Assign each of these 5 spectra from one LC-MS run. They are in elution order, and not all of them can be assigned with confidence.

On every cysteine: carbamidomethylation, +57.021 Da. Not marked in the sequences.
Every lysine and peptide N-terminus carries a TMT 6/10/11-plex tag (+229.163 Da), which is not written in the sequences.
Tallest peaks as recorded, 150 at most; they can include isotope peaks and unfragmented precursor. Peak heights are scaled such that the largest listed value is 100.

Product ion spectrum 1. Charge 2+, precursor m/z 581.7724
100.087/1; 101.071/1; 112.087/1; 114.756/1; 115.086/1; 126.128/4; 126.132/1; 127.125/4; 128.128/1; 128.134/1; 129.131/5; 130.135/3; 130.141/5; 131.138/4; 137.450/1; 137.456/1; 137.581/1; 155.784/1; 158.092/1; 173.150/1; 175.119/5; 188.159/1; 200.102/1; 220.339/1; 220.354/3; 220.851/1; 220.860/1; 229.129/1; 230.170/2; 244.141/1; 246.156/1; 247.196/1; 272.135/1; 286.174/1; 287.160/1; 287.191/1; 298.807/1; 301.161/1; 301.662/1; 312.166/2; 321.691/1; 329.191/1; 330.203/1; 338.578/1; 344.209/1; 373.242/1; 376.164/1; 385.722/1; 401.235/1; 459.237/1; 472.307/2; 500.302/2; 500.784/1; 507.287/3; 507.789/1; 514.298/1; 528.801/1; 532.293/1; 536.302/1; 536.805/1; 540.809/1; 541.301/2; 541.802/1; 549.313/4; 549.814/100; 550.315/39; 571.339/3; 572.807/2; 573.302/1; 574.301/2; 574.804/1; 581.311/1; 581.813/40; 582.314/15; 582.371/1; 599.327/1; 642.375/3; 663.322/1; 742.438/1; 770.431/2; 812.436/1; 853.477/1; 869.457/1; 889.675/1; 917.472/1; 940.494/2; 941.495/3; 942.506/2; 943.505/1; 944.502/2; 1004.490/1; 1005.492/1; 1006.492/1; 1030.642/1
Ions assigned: nothing assigned
Ranking: no confident match
A peptide near this m/z would explain some peaks: GNVAAQM(ox)AR (2+), giving 175.119 y1, 246.156 y2, 401.235 b2, 500.302 b3, 571.339 b4, 642.375 b5, 663.322 y6, 770.431 b6, 917.472 b7

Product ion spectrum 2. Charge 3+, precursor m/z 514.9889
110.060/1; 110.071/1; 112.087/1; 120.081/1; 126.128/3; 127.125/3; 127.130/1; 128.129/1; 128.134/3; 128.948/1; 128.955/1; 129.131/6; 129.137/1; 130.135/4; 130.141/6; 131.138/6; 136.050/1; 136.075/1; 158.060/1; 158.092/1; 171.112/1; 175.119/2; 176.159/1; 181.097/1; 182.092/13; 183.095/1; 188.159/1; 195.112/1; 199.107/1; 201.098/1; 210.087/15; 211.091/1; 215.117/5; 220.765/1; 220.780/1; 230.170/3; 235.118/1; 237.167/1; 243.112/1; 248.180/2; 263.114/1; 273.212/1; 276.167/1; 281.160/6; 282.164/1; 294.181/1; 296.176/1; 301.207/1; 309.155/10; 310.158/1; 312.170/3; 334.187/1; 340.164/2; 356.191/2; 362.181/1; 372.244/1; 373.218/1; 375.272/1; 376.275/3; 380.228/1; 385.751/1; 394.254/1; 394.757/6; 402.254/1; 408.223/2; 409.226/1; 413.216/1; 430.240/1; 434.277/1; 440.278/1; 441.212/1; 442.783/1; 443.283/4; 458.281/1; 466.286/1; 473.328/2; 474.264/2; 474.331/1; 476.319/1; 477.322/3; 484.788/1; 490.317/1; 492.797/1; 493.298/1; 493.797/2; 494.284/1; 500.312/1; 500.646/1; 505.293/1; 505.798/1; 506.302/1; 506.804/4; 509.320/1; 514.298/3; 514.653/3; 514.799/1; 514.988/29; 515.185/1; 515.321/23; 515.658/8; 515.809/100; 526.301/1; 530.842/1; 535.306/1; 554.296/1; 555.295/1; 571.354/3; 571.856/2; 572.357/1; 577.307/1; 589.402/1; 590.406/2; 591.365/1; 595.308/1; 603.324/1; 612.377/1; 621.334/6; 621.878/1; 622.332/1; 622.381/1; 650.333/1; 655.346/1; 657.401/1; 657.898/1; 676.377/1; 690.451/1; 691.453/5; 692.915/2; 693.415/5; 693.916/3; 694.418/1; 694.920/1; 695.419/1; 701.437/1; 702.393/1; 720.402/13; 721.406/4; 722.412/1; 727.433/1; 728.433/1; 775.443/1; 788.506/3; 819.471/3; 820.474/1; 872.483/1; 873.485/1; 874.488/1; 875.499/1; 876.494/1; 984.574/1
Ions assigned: 514.988 precursor 3+, 515.321 precursor 3+ isotope, 720.402 y6, 515.658 precursor 3+ 2nd isotope, 130.141 reporter, 131.138 reporter, 129.131 reporter, 621.334 y5, 721.406 y6 isotope, 130.135 reporter, 230.170 intact tag, 127.125 reporter, 819.471 y7, 126.128 reporter, 128.134 reporter, 175.119 y1, 474.264 y4, 356.191 y3-NH3, 622.332 y5 isotope, 373.218 y3, 820.474 y7 isotope, 110.071 imm. H, 120.081 imm. F, 722.412 y6 2nd isotope, 158.092 y1-NH3, 603.324 y5-H2O, 129.137 reporter, 702.393 y6-H2O, 112.087 imm. R-NH3, 127.130 reporter, 276.167 y2, 128.129 reporter
Ranking: {"KHVVFTPTR": "98%"}
Modified residues: only the fixed ones | Backbone bonds with an ion: 7 of 8 | Species: Oceanidesulfovibrio marinus

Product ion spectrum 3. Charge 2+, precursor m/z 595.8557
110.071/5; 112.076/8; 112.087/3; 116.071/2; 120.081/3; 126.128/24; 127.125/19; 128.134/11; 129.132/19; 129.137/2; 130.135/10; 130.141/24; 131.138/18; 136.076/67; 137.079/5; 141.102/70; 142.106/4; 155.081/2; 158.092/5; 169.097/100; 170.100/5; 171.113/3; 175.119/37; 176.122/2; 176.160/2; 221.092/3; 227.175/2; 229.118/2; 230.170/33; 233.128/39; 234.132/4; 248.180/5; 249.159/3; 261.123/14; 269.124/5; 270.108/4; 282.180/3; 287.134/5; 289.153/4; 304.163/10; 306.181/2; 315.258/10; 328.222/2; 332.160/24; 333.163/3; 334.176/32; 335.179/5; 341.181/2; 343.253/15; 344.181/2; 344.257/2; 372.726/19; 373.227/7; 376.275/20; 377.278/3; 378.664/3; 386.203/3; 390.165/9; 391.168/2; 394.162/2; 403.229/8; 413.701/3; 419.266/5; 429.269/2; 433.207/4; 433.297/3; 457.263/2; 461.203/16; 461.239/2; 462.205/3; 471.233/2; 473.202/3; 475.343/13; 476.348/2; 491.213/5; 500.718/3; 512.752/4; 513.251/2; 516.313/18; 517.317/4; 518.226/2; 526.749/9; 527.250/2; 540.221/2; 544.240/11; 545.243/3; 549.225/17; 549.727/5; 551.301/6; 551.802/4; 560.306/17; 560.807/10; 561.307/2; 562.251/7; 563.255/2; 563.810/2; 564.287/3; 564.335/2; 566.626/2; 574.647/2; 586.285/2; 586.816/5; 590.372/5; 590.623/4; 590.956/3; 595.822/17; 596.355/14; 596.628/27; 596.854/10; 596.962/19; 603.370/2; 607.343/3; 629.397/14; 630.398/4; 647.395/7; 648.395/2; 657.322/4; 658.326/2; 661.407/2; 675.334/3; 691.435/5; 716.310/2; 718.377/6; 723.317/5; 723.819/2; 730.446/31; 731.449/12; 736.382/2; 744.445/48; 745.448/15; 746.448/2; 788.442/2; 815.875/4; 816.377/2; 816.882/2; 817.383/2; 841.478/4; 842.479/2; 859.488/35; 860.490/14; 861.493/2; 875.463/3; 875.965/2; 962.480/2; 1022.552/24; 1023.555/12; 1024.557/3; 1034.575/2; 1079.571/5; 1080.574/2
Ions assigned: nothing assigned
Ranking: no reliable match

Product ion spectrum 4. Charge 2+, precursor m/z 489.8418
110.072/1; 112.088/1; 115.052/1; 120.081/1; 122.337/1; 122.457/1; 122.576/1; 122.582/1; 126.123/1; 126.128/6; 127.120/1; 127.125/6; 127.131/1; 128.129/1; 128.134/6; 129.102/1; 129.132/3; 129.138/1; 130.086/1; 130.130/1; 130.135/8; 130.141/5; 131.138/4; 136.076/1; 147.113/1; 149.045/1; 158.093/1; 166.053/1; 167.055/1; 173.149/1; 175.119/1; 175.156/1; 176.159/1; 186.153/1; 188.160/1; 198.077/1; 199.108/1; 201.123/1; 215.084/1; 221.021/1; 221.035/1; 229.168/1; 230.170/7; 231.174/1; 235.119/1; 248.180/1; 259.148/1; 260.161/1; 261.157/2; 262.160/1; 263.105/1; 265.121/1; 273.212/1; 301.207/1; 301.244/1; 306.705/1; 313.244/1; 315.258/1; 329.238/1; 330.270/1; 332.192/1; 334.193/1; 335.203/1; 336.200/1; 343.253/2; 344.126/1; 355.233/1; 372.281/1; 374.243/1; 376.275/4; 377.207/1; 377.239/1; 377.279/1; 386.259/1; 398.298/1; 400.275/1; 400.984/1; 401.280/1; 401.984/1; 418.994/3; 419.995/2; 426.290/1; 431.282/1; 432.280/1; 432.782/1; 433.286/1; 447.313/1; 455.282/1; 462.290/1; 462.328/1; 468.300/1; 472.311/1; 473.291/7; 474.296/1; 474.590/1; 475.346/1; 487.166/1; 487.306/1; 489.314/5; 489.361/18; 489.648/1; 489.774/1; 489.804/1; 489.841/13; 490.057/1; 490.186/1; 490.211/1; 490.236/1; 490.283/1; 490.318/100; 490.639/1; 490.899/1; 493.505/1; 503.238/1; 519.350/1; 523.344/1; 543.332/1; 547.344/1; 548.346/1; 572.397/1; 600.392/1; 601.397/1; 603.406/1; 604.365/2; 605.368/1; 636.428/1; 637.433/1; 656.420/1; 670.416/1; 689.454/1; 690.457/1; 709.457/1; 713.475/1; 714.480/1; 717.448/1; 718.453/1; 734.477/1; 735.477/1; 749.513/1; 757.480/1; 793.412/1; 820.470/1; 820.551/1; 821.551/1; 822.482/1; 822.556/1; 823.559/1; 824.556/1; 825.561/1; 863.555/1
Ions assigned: nothing assigned
Ranking: unidentified

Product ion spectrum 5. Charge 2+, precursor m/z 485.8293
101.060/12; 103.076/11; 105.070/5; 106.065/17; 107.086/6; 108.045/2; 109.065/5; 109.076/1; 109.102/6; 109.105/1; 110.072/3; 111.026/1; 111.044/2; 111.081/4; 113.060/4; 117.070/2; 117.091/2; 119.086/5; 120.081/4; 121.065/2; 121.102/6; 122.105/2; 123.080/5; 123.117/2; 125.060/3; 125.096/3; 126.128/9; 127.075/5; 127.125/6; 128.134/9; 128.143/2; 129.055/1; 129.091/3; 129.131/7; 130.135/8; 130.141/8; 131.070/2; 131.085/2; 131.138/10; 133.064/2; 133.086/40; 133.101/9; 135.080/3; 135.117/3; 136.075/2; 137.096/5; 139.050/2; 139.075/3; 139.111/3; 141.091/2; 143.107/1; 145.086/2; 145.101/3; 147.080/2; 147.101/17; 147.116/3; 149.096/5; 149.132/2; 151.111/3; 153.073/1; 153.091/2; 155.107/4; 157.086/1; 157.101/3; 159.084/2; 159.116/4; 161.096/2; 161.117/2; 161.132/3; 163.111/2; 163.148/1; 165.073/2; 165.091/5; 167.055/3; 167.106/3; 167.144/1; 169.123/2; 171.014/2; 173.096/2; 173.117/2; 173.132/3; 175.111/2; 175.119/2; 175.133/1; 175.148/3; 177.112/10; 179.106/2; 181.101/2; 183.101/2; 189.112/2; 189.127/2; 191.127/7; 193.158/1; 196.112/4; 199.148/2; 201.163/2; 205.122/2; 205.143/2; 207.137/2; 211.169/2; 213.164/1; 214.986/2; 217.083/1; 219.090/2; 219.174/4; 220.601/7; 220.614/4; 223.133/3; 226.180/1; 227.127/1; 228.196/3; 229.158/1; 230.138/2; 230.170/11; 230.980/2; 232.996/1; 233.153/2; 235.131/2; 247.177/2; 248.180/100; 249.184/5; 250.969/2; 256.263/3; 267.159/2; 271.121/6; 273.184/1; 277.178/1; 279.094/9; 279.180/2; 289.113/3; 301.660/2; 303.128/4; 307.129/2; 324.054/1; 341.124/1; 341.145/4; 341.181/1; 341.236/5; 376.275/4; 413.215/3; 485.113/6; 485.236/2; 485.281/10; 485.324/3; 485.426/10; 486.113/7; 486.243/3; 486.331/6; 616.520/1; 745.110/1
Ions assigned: nothing assigned
Ranking: none found

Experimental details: Biological source: Oceanidesulfovibrio marinus. A sulfate-reducing bacterium isolated from deep-sea cold seep sediment was grown in sulfate-reducing medium with different added sulfur sources (sulfate, thiosulfate, sulfite, sulfide) or incubated in situ at a cold seep versus the laboratory, and its proteome was compared by TMT-labelled quantitative proteomics. The runs are high-pH reverse-phase fractions of a pooled TMT-labelled peptide mixture. Sample details: run type: fraction series; strain: CS1; material: cells. The enzyme used for digestion was trypsin. Fragmentation by HCD; spectra measured on Q Exactive Plus.